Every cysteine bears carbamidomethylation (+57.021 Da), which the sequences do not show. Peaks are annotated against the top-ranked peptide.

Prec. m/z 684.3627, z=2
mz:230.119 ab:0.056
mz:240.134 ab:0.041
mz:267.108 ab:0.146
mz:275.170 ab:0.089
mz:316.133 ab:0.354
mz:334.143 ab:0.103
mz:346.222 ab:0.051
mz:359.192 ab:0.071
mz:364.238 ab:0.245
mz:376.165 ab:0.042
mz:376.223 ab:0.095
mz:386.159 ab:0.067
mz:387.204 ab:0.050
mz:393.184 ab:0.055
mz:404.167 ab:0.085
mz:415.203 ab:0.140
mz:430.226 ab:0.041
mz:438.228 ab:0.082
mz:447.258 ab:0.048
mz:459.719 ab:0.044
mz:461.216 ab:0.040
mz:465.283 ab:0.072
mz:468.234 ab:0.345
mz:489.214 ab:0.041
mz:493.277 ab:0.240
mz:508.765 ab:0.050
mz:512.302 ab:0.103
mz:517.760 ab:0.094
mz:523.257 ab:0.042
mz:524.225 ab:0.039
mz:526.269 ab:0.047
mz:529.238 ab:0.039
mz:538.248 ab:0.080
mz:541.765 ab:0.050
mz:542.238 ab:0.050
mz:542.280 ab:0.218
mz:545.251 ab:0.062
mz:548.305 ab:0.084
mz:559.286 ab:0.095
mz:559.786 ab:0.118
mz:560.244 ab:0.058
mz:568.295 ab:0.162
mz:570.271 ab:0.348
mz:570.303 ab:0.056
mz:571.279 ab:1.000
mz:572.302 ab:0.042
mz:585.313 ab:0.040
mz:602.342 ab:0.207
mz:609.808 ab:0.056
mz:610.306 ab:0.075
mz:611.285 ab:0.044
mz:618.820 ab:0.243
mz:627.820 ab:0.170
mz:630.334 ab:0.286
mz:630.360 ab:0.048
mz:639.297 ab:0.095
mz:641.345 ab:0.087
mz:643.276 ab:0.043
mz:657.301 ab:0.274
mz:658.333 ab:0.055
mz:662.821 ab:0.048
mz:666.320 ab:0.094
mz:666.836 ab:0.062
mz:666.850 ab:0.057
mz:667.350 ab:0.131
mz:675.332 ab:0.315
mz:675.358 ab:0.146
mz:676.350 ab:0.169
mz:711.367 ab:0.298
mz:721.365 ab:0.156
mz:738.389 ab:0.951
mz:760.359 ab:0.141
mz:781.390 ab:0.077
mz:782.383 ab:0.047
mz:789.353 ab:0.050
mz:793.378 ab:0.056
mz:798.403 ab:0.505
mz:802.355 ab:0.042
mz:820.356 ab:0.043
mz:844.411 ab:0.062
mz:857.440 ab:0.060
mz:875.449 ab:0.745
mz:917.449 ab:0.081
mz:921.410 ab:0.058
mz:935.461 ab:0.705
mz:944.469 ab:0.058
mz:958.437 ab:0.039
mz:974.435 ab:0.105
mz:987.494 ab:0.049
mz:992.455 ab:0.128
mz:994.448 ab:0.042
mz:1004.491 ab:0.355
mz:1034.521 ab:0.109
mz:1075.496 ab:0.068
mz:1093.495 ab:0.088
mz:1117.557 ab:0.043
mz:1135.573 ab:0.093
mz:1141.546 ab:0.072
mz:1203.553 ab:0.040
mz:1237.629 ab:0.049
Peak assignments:
738.389 → y(6)
875.449 → y(7) +H
438.228 → y(7)++
1004.491 → y(8) +E
1141.546 → y(9) +H
571.279 → y(9)++
627.820 → y(10)++ +L
364.238 → b(3) +LLH
493.277 → b(4) +E
630.334 → b(5) +H
721.365 → y(6)-NH3
857.440 → y(7)-H2O
618.820 → y(10)-H2O++
346.222 → b(3)-H2O
465.283 → a(4)
602.342 → a(5)
675.358 → precursor-H2O++
386.159 → internal-HEH-H2O
404.167 → internal-HEH
Interpretation: LLHEHPESLHR
Chance of being right: 99%
PTMs: none | Molecular formula: C60H94N20O17 | Calculated mass: 1366.7106 Da | Matched intensity: 38% | Cleavages seen: 5 of 10 | Neutral mass: 1366.711 Da

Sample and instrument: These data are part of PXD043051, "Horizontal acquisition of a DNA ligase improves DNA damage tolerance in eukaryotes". Organism: Adineta vaga. The sample: material: whole animal soluble protein extract. Digestion protease: trypsin. The mass spectrometer used for acquisition was timsTOF Pro.